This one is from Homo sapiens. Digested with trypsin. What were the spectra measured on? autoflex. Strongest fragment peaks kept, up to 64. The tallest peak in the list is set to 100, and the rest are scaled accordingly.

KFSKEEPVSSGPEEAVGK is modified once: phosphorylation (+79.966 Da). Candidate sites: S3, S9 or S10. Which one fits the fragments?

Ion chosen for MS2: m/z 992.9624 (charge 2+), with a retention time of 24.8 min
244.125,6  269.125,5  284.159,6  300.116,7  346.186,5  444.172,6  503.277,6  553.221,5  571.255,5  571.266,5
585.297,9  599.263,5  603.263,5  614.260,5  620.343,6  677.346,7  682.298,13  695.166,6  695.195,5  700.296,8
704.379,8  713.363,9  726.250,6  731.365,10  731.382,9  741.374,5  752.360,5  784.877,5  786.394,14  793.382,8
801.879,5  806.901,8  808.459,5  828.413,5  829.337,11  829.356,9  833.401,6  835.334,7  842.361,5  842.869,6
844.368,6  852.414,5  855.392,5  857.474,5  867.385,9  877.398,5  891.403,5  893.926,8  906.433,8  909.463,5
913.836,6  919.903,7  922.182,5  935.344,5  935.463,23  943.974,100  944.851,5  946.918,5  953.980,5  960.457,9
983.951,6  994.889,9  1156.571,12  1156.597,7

The answer is S3, corresponding to KFS[+79.9663]KEEPVSSGPEEAVGK. S3 accounts for b5 at 700.296, b6 at 829.356 and y10 at 960.457, which S9 cannot do. The modification must be on S3, not on S10, to fit b5 at 700.296, b6 at 829.356 and y10 at 960.457.

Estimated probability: 99%
Annotation: 284.159: internal PVS; 503.277: y5; 571.266: b4; 682.298: b5-H2O; 700.296: b5; 731.365: b6-H3PO4; 786.394: y8; 828.413: b7-H3PO4; 829.356: b6; 855.392: y16^2; 891.403: b16^2; 919.903: b17^2; 943.974: prec-H3PO4^2; 960.457: y10; 983.951: prec-H2O^2; 1156.597: y12